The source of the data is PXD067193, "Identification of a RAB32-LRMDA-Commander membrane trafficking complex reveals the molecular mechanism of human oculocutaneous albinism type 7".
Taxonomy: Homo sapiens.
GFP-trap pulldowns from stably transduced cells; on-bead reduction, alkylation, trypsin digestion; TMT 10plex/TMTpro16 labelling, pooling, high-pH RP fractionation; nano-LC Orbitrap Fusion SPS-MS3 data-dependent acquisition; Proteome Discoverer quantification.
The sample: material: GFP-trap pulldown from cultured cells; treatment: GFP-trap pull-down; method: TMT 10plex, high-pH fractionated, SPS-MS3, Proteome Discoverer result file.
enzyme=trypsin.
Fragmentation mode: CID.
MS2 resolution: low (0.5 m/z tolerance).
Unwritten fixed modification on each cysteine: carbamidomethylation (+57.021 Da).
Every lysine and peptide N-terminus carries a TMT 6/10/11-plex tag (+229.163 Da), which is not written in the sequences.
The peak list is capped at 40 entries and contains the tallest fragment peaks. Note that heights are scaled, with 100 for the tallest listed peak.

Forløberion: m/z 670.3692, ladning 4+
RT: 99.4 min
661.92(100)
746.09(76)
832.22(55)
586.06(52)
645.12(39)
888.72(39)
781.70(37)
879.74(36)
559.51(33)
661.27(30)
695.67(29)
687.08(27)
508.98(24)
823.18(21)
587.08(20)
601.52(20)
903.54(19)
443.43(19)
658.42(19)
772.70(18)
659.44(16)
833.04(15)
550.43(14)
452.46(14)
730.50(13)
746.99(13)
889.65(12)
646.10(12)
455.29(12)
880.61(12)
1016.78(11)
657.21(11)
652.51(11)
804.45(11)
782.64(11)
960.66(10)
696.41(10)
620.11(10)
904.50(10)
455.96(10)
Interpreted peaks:
ion	m/z
y8++	601.52
y10++ +TS	695.67
y11++ +T	746.09
y12++ +A	781.70
y13++ +T	832.22
y14++ +L	888.72
b6	804.45
b7 +V	903.54
b9++ +LT	559.51
b17++	960.66
b10-H2O++	586.06
b13-H2O++	730.50
y9++ or b11++	645.12
b7 isotope	904.50
Best hit: ETEGGTVLTATTSELEAINKR (confidence 99%)
PTMs: only the fixed ones
Calculated mass: 2677.4540 Da
Precursor error: -2.3 ppm
Intensity explained: 47%
Precursor neutral mass: 2677.448 Da